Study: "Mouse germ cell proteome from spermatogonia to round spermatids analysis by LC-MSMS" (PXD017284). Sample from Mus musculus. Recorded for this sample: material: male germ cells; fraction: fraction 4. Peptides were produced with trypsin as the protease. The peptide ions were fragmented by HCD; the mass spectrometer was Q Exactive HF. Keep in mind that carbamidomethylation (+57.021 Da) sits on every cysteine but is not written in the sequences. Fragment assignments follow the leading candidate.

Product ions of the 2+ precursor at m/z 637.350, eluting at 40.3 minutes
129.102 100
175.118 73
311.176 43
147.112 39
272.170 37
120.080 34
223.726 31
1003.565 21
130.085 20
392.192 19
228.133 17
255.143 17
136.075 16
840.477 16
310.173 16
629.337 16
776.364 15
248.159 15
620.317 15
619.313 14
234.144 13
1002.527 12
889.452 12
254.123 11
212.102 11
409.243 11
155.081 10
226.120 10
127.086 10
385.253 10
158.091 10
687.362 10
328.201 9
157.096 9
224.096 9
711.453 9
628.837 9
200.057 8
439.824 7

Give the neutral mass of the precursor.
1272.685 Da = 2 × (m/z − 1.00728).

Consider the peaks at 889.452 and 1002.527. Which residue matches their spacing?
A difference of 113.075 is observed; it matches leucine or isoleucine (L/I), residue mass 113.084.

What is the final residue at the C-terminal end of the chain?
Arginine (R).

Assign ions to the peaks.
y1 (175.118), y2 (272.170), y3 (385.253), y6 (711.453), y7 (840.477), y8 (1003.565), b6 (776.364), b7 (889.452), b8 (1002.527), y1-NH3 (158.091), y2-NH3 (255.143), b2-NH3 (254.123), parent-NH3²⁺ (628.837), imm(Y) (136.075)

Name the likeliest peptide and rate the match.
NRYENVIIPR, 99%

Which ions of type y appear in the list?
y1, y2, y3, y6, y7 and y8.

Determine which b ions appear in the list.
b6, b7 and b8.